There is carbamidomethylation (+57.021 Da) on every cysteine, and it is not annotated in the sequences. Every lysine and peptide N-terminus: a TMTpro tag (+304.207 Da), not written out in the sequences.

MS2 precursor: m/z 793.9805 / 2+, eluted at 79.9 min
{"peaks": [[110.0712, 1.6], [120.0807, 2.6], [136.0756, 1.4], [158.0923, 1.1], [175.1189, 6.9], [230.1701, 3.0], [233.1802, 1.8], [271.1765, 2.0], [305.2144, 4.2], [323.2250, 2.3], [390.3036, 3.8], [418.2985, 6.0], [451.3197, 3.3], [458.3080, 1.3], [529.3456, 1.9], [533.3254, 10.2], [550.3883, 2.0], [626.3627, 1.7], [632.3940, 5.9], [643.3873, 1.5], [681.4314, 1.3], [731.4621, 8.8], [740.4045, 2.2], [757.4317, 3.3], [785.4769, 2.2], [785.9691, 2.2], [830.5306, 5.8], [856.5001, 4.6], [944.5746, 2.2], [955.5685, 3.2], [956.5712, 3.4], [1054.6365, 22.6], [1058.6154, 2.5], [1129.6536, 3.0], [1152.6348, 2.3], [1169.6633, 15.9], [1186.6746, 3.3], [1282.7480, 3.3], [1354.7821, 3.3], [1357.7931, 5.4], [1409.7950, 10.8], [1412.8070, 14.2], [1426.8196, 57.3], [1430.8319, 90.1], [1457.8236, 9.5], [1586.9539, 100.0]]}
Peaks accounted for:
* 175.1189 = y1+ +R
* 458.3080 = y4+ +GIL
* 529.3456 = y5+ +A
* 643.3873 = y6+ +N
* 757.4317 = y7+ +N
* 856.5001 = y8+ +V
* 955.5685 = y9+ +V
* 1054.6365 = y10+ +V
* 1169.6633 = y11+ +D
* 418.2985 = b1+ +I
* 533.3254 = b2+ +D
* 632.3940 = b3+ +V
* 731.4621 = b4+ +V
* 830.5306 = b5+ +V
* 944.5746 = b6+ +N
* 1058.6154 = b7+ +N
* 1129.6536 = b8+ +A
* 1186.6746 = b9+ +G
* 158.0923 = y1-NH3+
* 271.1765 = y2-NH3+
* 626.3627 = y6-NH3+
* 740.4045 = y7-NH3+
* 1152.6348 = y11-NH3+
* 390.3036 = a1+
* 1586.9539 = precursor+
* 305.2144 = cleaved tag
* 956.5712 = y9+ iso1
Matches:
1) IDVVVNNAGILR, probability 99%
Modifications: only the fixed ones
Theoretical neutral mass: 1585.9476 Da
Precursor mass error: -0.7 ppm
Share of listed intensity explained: 51%
Source protein: Peroxisomal multifunctional enzyme type 2 (Hsd17b4, P97852)
Location: 93-104
Species: Rattus norvegicus

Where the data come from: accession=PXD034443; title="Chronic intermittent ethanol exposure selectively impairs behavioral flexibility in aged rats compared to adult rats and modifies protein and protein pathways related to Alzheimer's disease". The sample is from Rattus norvegicus. Conditions of this sample: material: hippocampus; time: aged (70 weeks old at start); tmt mix: ethanol gavage and water gavage rats; fraction: 13. Digestion was done with trypsin. Measurements were performed with Q Exactive HF as the instrument.